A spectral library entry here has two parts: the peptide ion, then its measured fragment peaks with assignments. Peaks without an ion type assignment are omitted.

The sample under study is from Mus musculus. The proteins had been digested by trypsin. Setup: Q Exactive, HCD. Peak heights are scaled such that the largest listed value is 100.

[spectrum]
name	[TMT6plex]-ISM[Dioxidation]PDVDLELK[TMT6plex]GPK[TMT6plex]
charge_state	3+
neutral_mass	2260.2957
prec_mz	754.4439
Peak,M/Z,I,annotation
1,102.056,2,immonium E
2,230.171,100,intact tag
3,315.260,12,a1
4,343.255,16,b1
5,376.276,28,y1
6,427.182,4,internal-PDVD
7,430.287,12,b2
8,473.331,12,y2
9,500.850,5,y5++
10,501.353,6,y5++ 13C
11,530.351,18,y3
12,593.318,13,b3
13,621.912,11,y7++
14,622.415,15,y7++ 13C
15,728.961,2,y9++
16,729.468,4,y9++ 13C
17,805.398,9,b5
18,835.001,4,y11++
19,1000.692,2,y5
20,1019.491,10,b7
How sure: 0.90

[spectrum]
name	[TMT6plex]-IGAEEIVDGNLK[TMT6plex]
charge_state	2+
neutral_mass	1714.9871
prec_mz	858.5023
Peak,M/Z,I,annotation
1,230.170,100,intact tag
2,315.260,15,a1
3,343.255,13,b1
4,376.276,39,y1
5,400.276,12,b2
6,443.318,4,a3
7,471.314,10,b3
8,489.360,10,y2
9,572.360,4,a4
10,600.355,12,b4
11,660.425,31,y4
12,701.405,6,a5
13,729.399,18,b5
14,775.450,6,y5
15,814.489,3,a6
16,815.487,3,a6 13C
17,842.482,9,b6
18,849.995,3,prec-NH3++
19,874.520,6,y6
20,941.554,3,b7
21,942.555,3,b7 13C
22,1056.578,11,b8
23,1227.647,3,b10
24,1373.745,3,y11
25,1374.754,4,y11 13C
How sure: 0.99